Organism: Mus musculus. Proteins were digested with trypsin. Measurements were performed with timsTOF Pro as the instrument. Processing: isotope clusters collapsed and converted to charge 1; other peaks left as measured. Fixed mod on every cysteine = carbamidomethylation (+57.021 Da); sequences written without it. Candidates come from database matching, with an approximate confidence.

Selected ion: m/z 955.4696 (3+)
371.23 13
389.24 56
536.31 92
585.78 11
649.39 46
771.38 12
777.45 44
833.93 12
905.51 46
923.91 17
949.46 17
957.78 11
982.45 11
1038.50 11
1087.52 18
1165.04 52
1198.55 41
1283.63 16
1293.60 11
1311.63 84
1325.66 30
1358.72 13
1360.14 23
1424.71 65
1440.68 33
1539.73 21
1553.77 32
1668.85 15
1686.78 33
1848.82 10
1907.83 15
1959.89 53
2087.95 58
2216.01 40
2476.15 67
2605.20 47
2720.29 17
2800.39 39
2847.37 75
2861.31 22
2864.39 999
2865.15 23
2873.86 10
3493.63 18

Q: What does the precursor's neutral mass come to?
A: The m/z less the proton mass (1.00728), all multiplied by 3, is 2863.387 Da.

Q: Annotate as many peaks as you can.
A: 371.23 y3-H2O, 389.24 y3, 536.31 y4, 649.39 y5, 777.45 y6, 833.93 y13++, 905.51 y7, 923.91 b17++, 949.46 p-H2O+++, 1165.04 b21++, 1198.55 b12, 1283.63 a13, 1311.63 b13, 1325.66 y10, 1424.71 b14, 1440.68 y11, 1539.73 b15, 1553.77 y12, 1686.78 b16, 1959.89 b18, 2087.95 b19, 2216.01 b20, 2476.15 b22, 2605.20 b23, 2864.39 p

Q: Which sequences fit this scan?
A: LANPHSGEGATYLIDM[Oxidation]CLQQLFEIK
Probability: 0.99